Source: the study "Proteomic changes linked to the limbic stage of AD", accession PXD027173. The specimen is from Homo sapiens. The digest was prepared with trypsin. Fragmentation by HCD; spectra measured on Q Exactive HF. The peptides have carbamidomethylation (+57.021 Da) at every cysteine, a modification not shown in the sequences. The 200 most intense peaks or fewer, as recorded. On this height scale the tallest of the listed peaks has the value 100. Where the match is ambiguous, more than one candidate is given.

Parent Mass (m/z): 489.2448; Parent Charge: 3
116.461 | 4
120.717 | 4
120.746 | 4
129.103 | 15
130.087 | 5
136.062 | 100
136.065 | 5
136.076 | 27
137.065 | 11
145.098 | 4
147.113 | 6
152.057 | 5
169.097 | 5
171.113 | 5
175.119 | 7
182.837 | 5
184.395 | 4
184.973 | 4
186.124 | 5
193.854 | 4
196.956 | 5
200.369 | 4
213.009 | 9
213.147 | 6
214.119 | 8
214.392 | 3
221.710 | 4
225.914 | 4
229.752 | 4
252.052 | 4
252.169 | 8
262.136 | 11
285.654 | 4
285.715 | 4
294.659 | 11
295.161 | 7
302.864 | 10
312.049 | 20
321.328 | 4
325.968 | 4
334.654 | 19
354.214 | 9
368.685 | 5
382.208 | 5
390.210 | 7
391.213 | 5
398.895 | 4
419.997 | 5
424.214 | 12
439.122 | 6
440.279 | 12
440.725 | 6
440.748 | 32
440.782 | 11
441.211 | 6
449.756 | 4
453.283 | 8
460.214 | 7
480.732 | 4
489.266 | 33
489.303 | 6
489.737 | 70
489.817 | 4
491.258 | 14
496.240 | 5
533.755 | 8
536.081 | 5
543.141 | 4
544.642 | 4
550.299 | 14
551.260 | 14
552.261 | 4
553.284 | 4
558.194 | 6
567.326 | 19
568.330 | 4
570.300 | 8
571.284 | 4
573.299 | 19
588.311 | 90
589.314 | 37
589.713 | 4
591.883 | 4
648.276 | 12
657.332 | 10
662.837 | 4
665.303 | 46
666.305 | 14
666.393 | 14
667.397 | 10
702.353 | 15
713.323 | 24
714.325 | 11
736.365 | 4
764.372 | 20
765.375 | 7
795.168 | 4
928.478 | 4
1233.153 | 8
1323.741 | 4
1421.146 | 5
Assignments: 175.119 y1, 390.210 y3, 491.258 y4, 588.311 y5, 294.659 y5^2, 702.353 y6, 186.124 b2, 551.260 b5, 665.303 b6, 764.372 b7, 570.300 y5-H2O, 571.284 y5-NH3, 285.654 y5-H2O^2, 169.097 b2-NH3, 354.214 b4-H3PO4, 453.283 b5-H3PO4, 567.326 b6-H3PO4, 648.276 b6-NH3, 666.393 b7-H3PO4, 295.161 y5^2+i, 552.261 b5+i, 568.330 b6-H3PO4+i, 589.314 y5+i, 666.305 b6+i, 667.397 b7-H3PO4+i, 765.375 b7+i
ID: KGS[+79.9663]VVNVNPTNTR [firm, 99%]
Modified residues: phosphorylation on S3 | Calculated monoisotopic mass: 1464.7086 Da | Intensity explained: 35% | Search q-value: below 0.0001 | Neutral mass: 1464.713 Da | Stretches of unproven order: K1-G2, S3-V5, N11-T12